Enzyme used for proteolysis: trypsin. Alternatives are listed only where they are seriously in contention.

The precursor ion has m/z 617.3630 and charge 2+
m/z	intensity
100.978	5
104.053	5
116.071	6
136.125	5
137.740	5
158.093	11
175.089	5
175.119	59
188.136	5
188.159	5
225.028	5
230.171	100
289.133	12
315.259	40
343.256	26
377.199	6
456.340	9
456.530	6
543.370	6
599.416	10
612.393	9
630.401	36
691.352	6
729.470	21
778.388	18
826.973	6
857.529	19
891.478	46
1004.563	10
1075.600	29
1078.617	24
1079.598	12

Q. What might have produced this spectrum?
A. (tmt)-ILSSVQAMR - 99%

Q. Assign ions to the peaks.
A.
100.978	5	unassigned
104.053	5	immonium M
116.071	6	unassigned
136.125	5	unassigned
137.740	5	unassigned
158.093	11	y1-NH3
175.089	5	unassigned
175.119	59	y1
188.136	5	unassigned
188.159	5	unassigned
225.028	5	unassigned
230.171	100	intact tag
289.133	12	y2-NH3
315.259	40	a1
343.256	26	b1
377.199	6	y3
456.340	9	b2
456.530	6	unassigned
543.370	6	b3
599.416	10	unassigned
612.393	9	b4-H2O
630.401	36	b4
691.352	6	y6
729.470	21	b5
778.388	18	y7
826.973	6	unassigned
857.529	19	b6
891.478	46	y8
1004.563	10	unassigned
1075.600	29	unassigned
1078.617	24	unassigned
1079.598	12	unassigned

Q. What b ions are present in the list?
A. b1, b2, b3, b4, b5 and b6.